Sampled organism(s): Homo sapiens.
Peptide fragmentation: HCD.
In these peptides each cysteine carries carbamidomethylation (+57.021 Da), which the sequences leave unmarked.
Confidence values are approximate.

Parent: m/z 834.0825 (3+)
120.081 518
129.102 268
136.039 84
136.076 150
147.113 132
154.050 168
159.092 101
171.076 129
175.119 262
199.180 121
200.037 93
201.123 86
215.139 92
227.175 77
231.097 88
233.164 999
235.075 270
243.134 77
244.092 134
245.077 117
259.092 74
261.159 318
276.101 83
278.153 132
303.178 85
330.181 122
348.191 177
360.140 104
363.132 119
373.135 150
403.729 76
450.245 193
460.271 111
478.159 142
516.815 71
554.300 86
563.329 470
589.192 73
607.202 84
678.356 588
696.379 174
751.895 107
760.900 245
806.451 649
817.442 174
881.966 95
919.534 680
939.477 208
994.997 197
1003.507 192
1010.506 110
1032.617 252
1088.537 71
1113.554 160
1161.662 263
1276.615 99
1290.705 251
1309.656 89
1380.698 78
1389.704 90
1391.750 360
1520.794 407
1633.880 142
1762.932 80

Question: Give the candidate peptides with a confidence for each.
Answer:
- FLSM[+15.9949]QDEIETEEIIKDIFQR (0.99)

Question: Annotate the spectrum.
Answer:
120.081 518 imm. F
129.102 268 unknown
136.039 84 unknown
136.076 150 unknown
147.113 132 unknown
154.050 168 unknown
159.092 101 unknown
171.076 129 unknown
175.119 262 y1
199.180 121 int(II-CO)
200.037 93 unknown
201.123 86 int(LS)
215.139 92 int(EI-CO)
227.175 77 int(II)
231.097 88 int(ET)
233.164 999 a2
235.075 270 int(SM[+15.9949])
243.134 77 int(EI)
244.092 134 int(QD)
245.077 117 int(DE)
259.092 74 int(EE)
261.159 318 b2
276.101 83 int(M[+15.9949]Q)
278.153 132 unknown
303.178 85 y2
330.181 122 b3-H2O
348.191 177 b3
360.140 104 int(ETE)
363.132 119 int(SM[+15.9949]Q)
373.135 150 int(QDE)
403.729 76 y6²⁺
450.245 193 y3
460.271 111 y7²⁺
478.159 142 int(SM[+15.9949]QD)
516.815 71 y8²⁺
554.300 86 unknown
563.329 470 y4
589.192 73 unknown
607.202 84 unknown
678.356 588 y5
696.379 174 y11²⁺
751.895 107 y12-H2O²⁺
760.900 245 y12²⁺
806.451 649 y6
817.442 174 y13²⁺
881.966 95 y14²⁺
919.534 680 y7
939.477 208 y15²⁺
994.997 197 y16-NH3²⁺
1003.507 192 y16²⁺
1010.506 110 unknown
1032.617 252 y8
1088.537 71 unknown
1113.554 160 unknown
1161.662 263 y9
1276.615 99 unknown
1290.705 251 y10
1309.656 89 unknown
1380.698 78 unknown
1389.704 90 unknown
1391.750 360 y11
1520.794 407 y12
1633.880 142 y13
1762.932 80 y14

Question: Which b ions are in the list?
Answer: b2 and b3.

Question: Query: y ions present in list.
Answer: y1, y2, y3, y4, y5, y6, y7, y8, y9, y10, y11, y12, y13, y14, y15 and y16.